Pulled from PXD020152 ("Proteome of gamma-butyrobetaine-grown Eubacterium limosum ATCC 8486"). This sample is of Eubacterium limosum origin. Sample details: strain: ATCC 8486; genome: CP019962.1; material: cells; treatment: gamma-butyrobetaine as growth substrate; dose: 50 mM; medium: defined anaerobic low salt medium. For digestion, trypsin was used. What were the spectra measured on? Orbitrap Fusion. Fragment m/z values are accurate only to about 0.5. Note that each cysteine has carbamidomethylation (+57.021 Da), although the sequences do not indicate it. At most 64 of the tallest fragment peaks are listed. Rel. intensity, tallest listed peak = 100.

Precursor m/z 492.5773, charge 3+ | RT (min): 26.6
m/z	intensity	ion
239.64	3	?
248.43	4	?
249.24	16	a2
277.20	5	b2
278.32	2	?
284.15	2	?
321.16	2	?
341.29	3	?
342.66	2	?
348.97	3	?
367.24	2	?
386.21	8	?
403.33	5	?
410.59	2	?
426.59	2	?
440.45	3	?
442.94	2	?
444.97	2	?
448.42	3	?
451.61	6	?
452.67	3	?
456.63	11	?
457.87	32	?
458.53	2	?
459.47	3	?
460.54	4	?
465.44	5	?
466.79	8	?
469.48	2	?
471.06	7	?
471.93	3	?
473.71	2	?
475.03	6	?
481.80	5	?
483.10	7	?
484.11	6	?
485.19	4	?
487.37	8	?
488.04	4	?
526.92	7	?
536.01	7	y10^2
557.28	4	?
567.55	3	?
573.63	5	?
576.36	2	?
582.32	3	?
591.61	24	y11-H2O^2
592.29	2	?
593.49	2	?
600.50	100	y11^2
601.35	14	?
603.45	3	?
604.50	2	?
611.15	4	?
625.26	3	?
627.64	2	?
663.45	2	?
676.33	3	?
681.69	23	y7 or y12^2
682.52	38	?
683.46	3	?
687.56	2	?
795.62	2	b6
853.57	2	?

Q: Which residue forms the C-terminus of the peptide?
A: Lysine [K].

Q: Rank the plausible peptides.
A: {"IYEEFLGEPGGHK": "99%"}

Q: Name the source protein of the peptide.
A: Ferredoxin (B2M23_11935, A0AAC9QUW4), residues 556 to 568 (not unique: other genes encoding it, 2).